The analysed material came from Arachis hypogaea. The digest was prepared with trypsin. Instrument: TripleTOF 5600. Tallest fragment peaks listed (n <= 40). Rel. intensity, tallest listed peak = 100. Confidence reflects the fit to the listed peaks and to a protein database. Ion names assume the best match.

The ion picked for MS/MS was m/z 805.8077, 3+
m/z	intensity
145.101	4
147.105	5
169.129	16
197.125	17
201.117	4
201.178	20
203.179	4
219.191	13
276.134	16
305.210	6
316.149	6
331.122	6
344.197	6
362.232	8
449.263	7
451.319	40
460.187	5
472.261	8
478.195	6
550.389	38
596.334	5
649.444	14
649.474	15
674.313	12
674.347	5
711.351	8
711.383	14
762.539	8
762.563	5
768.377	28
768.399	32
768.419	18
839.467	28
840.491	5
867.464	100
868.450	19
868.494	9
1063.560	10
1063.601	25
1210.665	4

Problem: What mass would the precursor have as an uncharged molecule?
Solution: The neutral mass is 2414.401 Da, from (m/z − 1.00728) × 3.

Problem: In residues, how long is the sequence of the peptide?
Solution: Length: 17 residues.

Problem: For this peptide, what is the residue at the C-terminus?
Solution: K, lysine.

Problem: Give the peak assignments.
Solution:
y1: 451.319
y2: 550.389
y3: 649.444
y4: 762.539
b1: 362.232
b2: 449.263
b3: 596.334
b4: 711.351
b5: 768.377
b6: 867.464
b8: 1063.560
int FQ: 276.134
int SDL: 316.149
int QSD: 331.122
int PVF: 344.197
int PVFQSD: 674.313
intact tag: 305.210

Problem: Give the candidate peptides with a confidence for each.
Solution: (+304.21)-GSFDGVPVFQSDLLVVK(+304.21)
ID confidence: 0.99

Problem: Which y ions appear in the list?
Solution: y1, y2, y3 and y4.